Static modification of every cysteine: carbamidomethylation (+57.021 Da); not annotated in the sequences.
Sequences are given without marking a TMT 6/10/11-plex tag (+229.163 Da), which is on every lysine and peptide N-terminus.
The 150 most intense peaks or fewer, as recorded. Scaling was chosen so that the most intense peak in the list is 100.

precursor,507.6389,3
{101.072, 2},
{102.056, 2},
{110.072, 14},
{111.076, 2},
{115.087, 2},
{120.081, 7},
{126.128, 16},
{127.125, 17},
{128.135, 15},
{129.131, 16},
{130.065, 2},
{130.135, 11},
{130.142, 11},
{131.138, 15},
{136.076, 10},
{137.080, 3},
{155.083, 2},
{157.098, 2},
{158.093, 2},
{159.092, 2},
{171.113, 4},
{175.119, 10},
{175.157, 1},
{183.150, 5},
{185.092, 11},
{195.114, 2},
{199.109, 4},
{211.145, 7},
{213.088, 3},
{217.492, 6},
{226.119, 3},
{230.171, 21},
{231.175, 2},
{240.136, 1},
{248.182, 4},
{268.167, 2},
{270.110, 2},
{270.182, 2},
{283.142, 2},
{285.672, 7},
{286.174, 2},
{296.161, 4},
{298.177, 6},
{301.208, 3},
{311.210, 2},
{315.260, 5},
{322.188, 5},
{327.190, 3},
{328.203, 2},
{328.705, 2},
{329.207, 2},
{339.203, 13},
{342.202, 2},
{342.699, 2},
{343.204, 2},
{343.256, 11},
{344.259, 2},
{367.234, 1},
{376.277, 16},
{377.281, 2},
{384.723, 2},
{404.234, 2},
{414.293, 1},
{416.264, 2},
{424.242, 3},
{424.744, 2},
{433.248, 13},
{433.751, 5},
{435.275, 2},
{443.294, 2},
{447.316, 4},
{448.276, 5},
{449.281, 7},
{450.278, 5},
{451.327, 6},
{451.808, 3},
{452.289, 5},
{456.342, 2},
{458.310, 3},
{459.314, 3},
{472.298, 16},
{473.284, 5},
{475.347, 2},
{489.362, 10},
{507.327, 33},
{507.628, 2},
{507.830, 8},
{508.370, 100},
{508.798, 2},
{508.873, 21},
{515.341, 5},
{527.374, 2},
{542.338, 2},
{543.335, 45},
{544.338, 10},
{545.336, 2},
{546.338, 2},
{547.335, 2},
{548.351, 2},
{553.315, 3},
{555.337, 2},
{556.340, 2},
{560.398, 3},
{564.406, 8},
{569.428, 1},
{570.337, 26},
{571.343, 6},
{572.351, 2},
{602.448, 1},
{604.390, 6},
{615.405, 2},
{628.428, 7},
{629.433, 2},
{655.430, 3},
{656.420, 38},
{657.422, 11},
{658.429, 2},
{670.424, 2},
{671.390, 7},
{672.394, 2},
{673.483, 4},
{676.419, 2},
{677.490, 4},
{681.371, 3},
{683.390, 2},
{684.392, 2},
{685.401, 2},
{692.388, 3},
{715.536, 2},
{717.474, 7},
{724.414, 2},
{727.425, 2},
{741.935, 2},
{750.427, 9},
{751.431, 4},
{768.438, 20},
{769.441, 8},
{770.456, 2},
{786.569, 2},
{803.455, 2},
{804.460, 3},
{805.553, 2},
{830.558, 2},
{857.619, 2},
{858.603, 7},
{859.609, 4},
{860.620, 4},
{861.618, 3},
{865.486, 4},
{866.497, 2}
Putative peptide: LEALPPTPGQLR (confident)
Calculated monoisotopic mass: 1519.8925 Da
Precursor mass error: +1.5 ppm
Share of listed intensity explained: 49%
Cleavages seen: 10 of 11
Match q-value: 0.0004
From protein: RGD1563224 protein (Tmem65, A1L1L9)
Organism: Rattus norvegicus
Precursor neutral mass: 1519.895 Da
Order not shown by the fragments: Q10-L11
Peak annotations:
ion	m/z
y(1)	175.119
y(3)	416.264
y(4)	473.284
y(5)	570.337
y(5)^2	285.672
y(6)	671.390
y(7)	768.438
y(7)^2	384.723
y(8)	865.486
y(8)^2	433.248
b(1)	343.256
b(2)	472.298
b(3)	543.335
b(4)	656.420
y(1)-NH3	158.093
y(5)-NH3	553.315
y(6)-H2O^2	327.190
y(7)-H2O	750.427
y(8)-H2O^2	424.242
a(1)	315.260
a(3)	515.341
a(4)	628.428
internal PG	155.083
internal PT-CO	171.113
internal LP-CO	183.150
internal PP	195.114
internal PT	199.109
internal LP	211.145
internal PGQ	283.142
internal PPT	296.161
imm. Q	101.072
imm. E	102.056
whole tag	230.171
tag reporter	126.128
tag reporter	127.125
tag reporter	128.135
tag reporter	129.131
tag reporter	130.135
tag reporter	130.142
tag reporter	131.138
whole tag iso1	231.175
y(5)^2 iso1	286.174
b(1) iso1	344.259
y(8)-H2O^2 iso1	424.744
y(8)^2 iso1	433.751
b(3) iso1	544.338
y(5) iso1	571.343
y(5) iso2	572.351
a(4) iso1	629.433
b(4) iso1	657.422
b(4) iso2	658.429
y(6) iso1	672.394
y(7)-H2O iso1	751.431
y(7) iso1	769.441
y(8) iso1	866.497

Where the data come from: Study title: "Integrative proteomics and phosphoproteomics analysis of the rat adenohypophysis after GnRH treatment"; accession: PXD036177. The sample was taken from Rattus norvegicus. Experimental condition: material: adenohypophysis; multiplexed conditions: negative control and GnRH (gonadorelin) treated. Digestion was done with trypsin. Acquisition details: instrument Q Exactive HF, fragmentation HCD.